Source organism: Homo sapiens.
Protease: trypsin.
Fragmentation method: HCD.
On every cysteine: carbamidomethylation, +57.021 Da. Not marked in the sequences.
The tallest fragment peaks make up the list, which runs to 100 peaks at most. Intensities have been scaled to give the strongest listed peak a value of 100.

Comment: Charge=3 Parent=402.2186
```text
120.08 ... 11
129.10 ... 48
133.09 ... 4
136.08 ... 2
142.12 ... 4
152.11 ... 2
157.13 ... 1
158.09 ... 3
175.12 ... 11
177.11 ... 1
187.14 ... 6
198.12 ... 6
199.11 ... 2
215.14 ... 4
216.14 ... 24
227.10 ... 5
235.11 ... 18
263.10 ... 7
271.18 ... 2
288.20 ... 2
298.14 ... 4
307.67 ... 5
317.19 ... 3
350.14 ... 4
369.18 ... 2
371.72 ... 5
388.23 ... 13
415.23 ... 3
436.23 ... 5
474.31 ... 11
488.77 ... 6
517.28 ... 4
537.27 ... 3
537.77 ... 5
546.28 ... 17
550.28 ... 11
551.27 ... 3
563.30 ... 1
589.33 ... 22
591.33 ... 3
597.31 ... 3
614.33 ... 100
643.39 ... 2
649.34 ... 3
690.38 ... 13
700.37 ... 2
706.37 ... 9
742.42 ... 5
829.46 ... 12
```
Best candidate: IN(deam)FSKPEAAAR - 0.99
Modifications: deamidation on N2; Chemical formula: C53H85N15O17; Theoretical neutral mass: 1203.6248 Da; Precursor error: +7.6 ppm; Cleavages seen: 9 of 10; From protein: Calcipressin-3 (RCAN3, Q9UKA8); Protein positions: 92-102; Taxon: Homo sapiens
Peaks accounted for: 120.08: imm. F, 158.09: y1-NH3, 175.12: y1, 198.12: int SK-H2O, 199.11: int PE-CO, 216.14: int SK, 227.10: int PE, 235.11: int FS, 263.10: int N(deam)F, 298.14: int PEA, 307.67: y6++, 317.19: y3, 350.14: int N(deam)FS, 369.18: int PEAA, 371.72: y7++, 388.23: y4, 415.23: y8++, 488.77: y9++, 517.28: y5, 537.27: y10-H2O++, 537.77: y10-NH3++, 546.28: y10++, 597.31: y6-NH3, 614.33: y6, 742.42: y7, 829.46: y8